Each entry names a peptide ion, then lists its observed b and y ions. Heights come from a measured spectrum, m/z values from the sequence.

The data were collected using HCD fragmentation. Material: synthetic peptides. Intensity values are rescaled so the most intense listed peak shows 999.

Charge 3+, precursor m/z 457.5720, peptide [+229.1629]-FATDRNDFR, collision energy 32
175.119 80 y1
322.187 699 y2
354.183 100 y5(2+)
377.239 50 b1
410.729 40 b5(2+)
437.214 20 y3
448.276 90 b2
467.751 40 b6(2+)
497.739 20 y8(2+)
525.264 999 b7(2+)
549.323 50 b3
551.257 60 y4
598.799 50 b8(2+)
664.350 140 b4

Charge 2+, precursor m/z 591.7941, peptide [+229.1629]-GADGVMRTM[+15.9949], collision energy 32
166.053 148 y1
267.101 185 y2
287.192 74 b1
358.229 74 b2
458.747 370 b7(2+)
473.256 999 b3
509.271 222 b8(2+)
530.277 148 b4
629.346 555 b5
710.332 555 y6
760.386 370 b6
825.359 37 y7

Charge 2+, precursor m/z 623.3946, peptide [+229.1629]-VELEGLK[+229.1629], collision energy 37
329.239 599 b1
376.276 719 y1
458.281 999 b2
459.279 10 y6(2+)
489.360 200 y2
546.381 829 y3
571.365 450 b3
675.424 450 y4
700.408 649 b4
757.429 480 b5
788.508 470 y5
870.513 310 b6
917.551 599 y6

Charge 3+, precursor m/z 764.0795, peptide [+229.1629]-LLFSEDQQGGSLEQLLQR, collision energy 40
175.119 559 y1
303.178 240 y2
343.254 739 b1
416.262 270 y3
456.338 999 b2
529.346 190 y4
603.407 739 b3
657.404 320 y5
690.439 450 b4
786.447 390 y6
819.481 420 b5
899.531 210 y7
934.508 519 b6
986.563 110 y8
1043.584 180 y9
1062.567 110 b7
1100.606 579 y10
1228.664 70 y11

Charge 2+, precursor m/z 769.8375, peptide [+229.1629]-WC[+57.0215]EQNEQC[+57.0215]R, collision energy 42
175.119 999 y1
335.150 290 y2
416.250 789 b1
463.208 589 y3
576.280 669 b2
592.251 240 y4
705.323 679 b3
706.294 360 y5
833.381 539 b4
834.352 440 y6
947.424 430 b5
963.395 190 y7
1076.467 290 b6
1123.426 420 y8
1364.556 150 b8

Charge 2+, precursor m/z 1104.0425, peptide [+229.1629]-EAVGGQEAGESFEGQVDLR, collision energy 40
175.119 330 y1
288.203 999 y2
359.213 519 b1
430.250 480 b2
529.318 210 b3
586.340 100 b4
643.361 90 b5
687.378 140 y6
771.420 110 b6
816.421 20 y7
900.462 100 b7
963.489 20 y8
971.500 50 b8
1028.521 30 b9
1050.521 40 y9
1157.564 50 b10
1236.585 20 y11
1244.596 20 b11
1307.623 30 y12
1678.767 20 y16

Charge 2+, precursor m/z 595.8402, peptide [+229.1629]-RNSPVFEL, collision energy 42
132.102 330 y1
261.145 50 y2
342.703 470 b4(2+)
386.271 140 b1
392.237 999 b5(2+)
408.213 30 y3
465.772 519 b6(2+)
500.314 90 b2
530.293 360 b7(2+)
587.346 140 b3
604.334 30 y5
684.399 130 b4
783.467 440 b5
930.536 100 b6
1059.578 30 b7

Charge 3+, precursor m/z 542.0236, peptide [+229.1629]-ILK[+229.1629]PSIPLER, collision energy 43
175.119 999 y1
304.162 50 y2
343.254 509 b1
407.302 450 b3(2+)
417.246 10 y3
455.828 20 b4(2+)
456.338 240 b2
499.344 789 b5(2+)
514.298 320 y4
555.886 559 b6(2+)
584.866 140 y8(2+)
604.413 20 b7(2+)
627.382 30 y5
641.408 210 y9(2+)
660.955 70 b8(2+)
714.414 50 y6
725.476 70 b9(2+)
811.467 539 y7
997.681 20 b5
1168.725 20 y8

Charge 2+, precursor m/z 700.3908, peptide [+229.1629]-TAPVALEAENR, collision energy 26
289.162 809 y2
331.218 430 b1
402.255 979 b2
489.242 559 y4
598.376 160 b4
669.413 240 b5
731.368 80 y6
782.497 170 b6
802.405 120 y7
901.474 40 y8
911.540 549 b7
982.577 140 b8
998.527 999 y9
1069.564 370 y10
1111.620 619 b9

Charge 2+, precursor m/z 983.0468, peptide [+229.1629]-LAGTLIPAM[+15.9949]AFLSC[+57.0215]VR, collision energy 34
175.119 160 y1
274.187 40 y2
343.254 579 b1
414.291 390 b2
434.218 50 y3
471.313 170 b3
521.250 50 y4
572.361 380 b4
584.286 20 y10(2+)
685.445 749 b5
781.403 30 y6
798.529 999 b6
852.440 50 y7
966.619 30 b8
1113.654 10 b9
1167.565 200 y10
1280.649 30 y11
1331.760 20 b11
1393.733 10 y12
1551.802 10 y14
1622.839 20 y15

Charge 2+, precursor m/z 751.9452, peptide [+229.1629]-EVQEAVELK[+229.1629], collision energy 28
359.213 999 b1
376.276 829 y1
458.281 719 b2
459.279 140 y6(2+)
489.360 689 y2
586.340 450 b3
618.402 559 y3
715.382 599 b4
717.471 380 y4
786.419 539 b5
788.508 539 y5
885.488 410 b6
917.551 250 y6
1014.531 440 b7
1045.609 290 y7
1127.615 170 b8
1144.677 240 y8